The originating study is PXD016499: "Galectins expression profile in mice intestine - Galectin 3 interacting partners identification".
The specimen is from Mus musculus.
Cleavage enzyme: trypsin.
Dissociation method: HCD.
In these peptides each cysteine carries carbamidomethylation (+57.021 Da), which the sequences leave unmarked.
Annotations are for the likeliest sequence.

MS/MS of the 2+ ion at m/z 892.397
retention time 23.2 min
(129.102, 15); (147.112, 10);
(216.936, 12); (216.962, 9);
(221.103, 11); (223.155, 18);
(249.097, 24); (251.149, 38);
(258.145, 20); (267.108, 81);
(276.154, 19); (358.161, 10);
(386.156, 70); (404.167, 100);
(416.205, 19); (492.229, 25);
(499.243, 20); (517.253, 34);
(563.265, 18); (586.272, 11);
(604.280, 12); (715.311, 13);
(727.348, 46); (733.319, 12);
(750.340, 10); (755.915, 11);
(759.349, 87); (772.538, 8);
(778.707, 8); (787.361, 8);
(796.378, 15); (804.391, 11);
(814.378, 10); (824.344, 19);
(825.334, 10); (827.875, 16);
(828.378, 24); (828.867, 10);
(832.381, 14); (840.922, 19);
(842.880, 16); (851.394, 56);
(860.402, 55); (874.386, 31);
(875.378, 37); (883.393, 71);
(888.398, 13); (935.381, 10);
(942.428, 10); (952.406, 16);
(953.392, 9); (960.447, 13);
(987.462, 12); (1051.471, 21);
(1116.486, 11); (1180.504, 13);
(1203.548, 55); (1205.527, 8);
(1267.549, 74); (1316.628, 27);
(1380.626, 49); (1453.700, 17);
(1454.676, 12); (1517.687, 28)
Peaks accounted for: 147.112 y1, 276.154 y2, 492.229 y4, 563.265 y5, 824.344 y7, 952.406 y8, 1051.471 y9, 1180.504 y10, 1267.549 y11, 1380.626 y12, 1517.687 y13, 759.349 y13²⁺, 827.875 y14²⁺, 267.108 b2, 404.167 b3, 517.253 b4, 604.280 b5, 733.319 b6, 832.381 b7, 960.447 b8, 129.102 y1-H2O, 258.145 y2-H2O, 888.398 y8-CH4SO, 935.381 y8-NH3, 1203.548 y11-CH4SO, 1316.628 y12-CH4SO, 727.348 y13-CH4SO²⁺, 750.340 y13-H2O²⁺, 249.097 b2-H2O, 386.156 b3-H2O, 499.243 b4-H2O, 586.272 b5-H2O, 715.311 b6-H2O, 814.378 b7-H2O, 942.428 b8-H2O, 860.402 precursor-CH4SO²⁺, 883.393 precursor-H2O²⁺, 223.155 int. HL-CO, 251.149 int. HL, 828.378 y14²⁺ 13C
Leading candidate: EHHLSEVQNM[Oxidation]ASEEK
Reliability: 99%
Elemental formula: C72H114N22O29S
Calculated mass: 1782.7843 Da
Share of listed intensity explained: 77%
Backbone bonds with an ion: 12 of 14
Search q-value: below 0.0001
Protein: Isocitrate dehydrogenase [NAD] subunit, mitochondrial (Idh3b, Q91VA7)
Neutral mass: 1782.779 Da
Stretches of unproven order: N9-M10, S12-E13